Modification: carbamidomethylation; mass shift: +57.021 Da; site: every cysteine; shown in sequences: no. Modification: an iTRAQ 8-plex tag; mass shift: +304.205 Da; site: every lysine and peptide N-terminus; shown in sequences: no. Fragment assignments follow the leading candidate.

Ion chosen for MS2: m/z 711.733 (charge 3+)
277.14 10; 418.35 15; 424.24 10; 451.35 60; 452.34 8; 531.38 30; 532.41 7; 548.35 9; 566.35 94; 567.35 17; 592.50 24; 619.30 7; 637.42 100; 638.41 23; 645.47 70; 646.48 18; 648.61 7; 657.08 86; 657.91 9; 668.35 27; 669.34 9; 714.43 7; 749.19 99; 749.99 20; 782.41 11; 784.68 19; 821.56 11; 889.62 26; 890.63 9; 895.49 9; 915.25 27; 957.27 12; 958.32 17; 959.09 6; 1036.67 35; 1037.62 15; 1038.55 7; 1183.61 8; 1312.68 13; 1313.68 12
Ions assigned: 637.42 y3 | 749.19 b10(2+) | 566.35 y2 | 657.08 b8(2+) | 645.47 b3 | 451.35 y1 | 1036.67 b6 | 531.38 b2 | 889.62 b5 | 592.50 b7(2+) | 638.41 y3 13C | 784.68 b11(2+) | 646.48 b3 13C | 567.35 y2 13C | 418.35 b1 | 1037.62 b6 13C | 1312.68 b8 | 1313.68 b8 13C | 821.56 y5 | 890.63 b5 13C | 548.35 y2-H2O | 1183.61 b7 | 452.34 y1 13C | 714.43 a4 | 532.41 b2 13C | 619.30 y3-H2O
Match: ILNPFFM(ox)EIAADK (0.99)
Modified residues: oxidation on M7
Molecular formula: C85[13C]14H157N21[15N]2O26S
Share of listed intensity explained: 82%
Cleavages seen: 10 of 12
Protein match: CMP-N-acetylneuraminate-beta-galactosamide-alpha-2,3-sialyltransferase 4 (St3gal4, P61131)
Location: 231-243
Measured neutral mass: 2132.177 Da
Residues the ladder does not order: P4-F5, I9-A10

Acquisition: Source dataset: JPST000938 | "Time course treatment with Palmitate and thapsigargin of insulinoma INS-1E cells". Sample species: Rattus rattus. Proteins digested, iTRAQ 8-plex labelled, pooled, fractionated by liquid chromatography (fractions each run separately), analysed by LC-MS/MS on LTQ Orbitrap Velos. Recorded for this sample: material: INS-1E insulinoma cells; strain: INS-1E. For digestion, trypsin was used. The instrument was LTQ Orbitrap Velos, and the fragmentation method was CID. Fragments were measured at unit resolution, so match them within 0.5 m/z.